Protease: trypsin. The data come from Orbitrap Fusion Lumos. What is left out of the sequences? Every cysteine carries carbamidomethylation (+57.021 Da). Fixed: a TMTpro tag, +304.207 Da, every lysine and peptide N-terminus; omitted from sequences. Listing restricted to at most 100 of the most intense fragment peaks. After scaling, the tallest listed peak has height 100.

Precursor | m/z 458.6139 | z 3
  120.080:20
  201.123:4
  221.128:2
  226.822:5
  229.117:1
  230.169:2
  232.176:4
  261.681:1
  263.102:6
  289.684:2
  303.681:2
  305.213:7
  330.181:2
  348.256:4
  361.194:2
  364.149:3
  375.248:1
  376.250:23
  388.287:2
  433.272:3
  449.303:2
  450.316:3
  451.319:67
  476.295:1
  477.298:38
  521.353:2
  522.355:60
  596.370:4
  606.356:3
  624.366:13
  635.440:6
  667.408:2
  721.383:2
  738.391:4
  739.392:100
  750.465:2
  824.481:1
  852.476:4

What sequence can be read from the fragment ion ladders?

Charge 3+ and m/z 458.6139 put the neutral mass of the precursor at 1372.820 Da.

y ions: C-terminus first, starting mass water plus a proton (19.018):
y1 451.319: +432.301 = K(+304.21)
y2 522.355: +71.036 = A
y3 635.440: +113.085 = L/I
y4 750.465: +115.025 = D
End of the y ladder to MH+: 623.36 = a gap, perhaps R + Y, after taking off the terminal +304.21

Series: b; read from: N-terminus; start: a proton (1.007):
b1 376.250: +375.243 = A with the terminal +304.21
b2 477.298: +101.048 = T
b3 624.366: +147.068 = F
b4 739.392: +115.026 = D
b5 852.476: +113.084 = L/I
From: last b ion; to: whole peptide (MH+ - H2O); difference: 503.34 = a gap, perhaps A + K(+304.21)

ATFDLAK matches; calculated mass 1372.821 Da. The steps do not tell L from I, so the letters chosen there are not shown by the ladders.

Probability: 99%
Peak annotations: 120.080 [immonium F], 201.123 [internal-DL-CO], 229.117 [internal-DL], 261.681 [y2++], 263.102 [internal-FD], 305.213 [cleaved tag], 348.256 [a1], 364.149 [internal-TFD], 376.250 [b1], 449.303 [a2], 451.319 [y1], 477.298 [b2], 522.355 [y2], 596.370 [a3], 606.356 [b3-H2O], 624.366 [b3], 635.440 [y3], 721.383 [b4-H2O], 739.392 [b4], 750.465 [y4], 824.481 [a5], 852.476 [b5]